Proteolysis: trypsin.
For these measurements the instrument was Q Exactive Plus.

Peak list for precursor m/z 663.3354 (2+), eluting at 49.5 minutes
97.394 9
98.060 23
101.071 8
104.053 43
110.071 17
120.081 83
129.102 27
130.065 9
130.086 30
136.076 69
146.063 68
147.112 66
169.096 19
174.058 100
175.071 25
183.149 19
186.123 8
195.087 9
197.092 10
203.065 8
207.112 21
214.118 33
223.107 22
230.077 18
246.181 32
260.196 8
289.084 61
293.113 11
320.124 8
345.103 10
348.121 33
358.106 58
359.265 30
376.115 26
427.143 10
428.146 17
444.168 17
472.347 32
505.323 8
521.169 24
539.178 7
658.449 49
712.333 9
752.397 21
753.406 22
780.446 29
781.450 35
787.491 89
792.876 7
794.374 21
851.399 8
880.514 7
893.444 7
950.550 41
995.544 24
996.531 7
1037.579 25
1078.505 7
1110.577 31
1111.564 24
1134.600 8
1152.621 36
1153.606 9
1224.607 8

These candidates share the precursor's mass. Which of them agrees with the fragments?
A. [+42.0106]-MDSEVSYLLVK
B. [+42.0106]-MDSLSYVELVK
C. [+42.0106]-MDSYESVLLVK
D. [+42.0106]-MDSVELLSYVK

Result: C, [+42.0106]-MDSYESVLLVK.

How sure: 0.99
Annotation:
- 147.112: y1
- 246.181: y2
- 359.265: y3
- 472.347: y4
- 658.449: y6
- 787.491: y7
- 950.550: y8
- 1037.579: y9
- 1152.621: y10
- 174.058: b1
- 289.084: b2
- 376.115: b3
- 539.178: b4
- 129.102: y1-H2O
- 130.086: y1-NH3
- 1134.600: y10-H2O
- 358.106: b3-H2O
- 521.169: b4-H2O
- 146.063: a1
- 348.121: a3
- 175.071: int(DS-CO)
- 203.065: int(DS)
- 293.113: int(YE)
- 104.053: Imm-M
- 136.076: Imm-Y